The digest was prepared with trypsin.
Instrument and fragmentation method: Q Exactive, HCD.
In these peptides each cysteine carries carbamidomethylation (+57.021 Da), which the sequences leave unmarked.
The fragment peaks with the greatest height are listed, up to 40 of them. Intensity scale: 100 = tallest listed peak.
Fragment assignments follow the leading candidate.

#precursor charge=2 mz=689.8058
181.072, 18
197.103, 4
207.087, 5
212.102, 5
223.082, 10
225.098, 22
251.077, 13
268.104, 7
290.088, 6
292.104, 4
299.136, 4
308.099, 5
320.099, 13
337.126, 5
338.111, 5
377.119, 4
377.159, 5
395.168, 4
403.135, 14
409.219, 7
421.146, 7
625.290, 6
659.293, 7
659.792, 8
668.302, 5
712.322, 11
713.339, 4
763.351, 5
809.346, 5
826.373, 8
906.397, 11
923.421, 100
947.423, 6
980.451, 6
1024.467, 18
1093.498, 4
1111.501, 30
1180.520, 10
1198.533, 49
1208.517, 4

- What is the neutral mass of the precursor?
  A neutral mass of 1377.597 Da follows from (m/z − 1.00728) × 2.

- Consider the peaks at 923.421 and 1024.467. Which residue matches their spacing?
  A gap of 101.046 fits threonine (T), residue mass 101.048.

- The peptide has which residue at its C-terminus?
  The residue is arginine (R).

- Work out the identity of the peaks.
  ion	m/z
y3+	409.219
y5+	625.290
y6+	712.322
y7+	826.373
y8+	923.421
y9+	1024.467
y10+	1111.501
y11+	1198.533
b1+	181.072
b2+	268.104
y7-NH3+	809.346
y8-NH3+	906.397
y10-H2O+	1093.498
y11-H2O+	1180.520
b3-H2O+	337.126
int. PN	212.102
int. PNS	299.136

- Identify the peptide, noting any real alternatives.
  (+43.01)-HSSTPNSSEFSR
Est. probability: 85%
Lower-ranked matches: nothing close

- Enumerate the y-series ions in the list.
  y3, y5, y6, y7, y8, y9, y10 and y11.

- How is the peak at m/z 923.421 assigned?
  Ion: y8+. m/z: 923.421. Corresponds to the last 8 residues (PNSSEFSR), charge 1+.

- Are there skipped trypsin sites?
  It has none.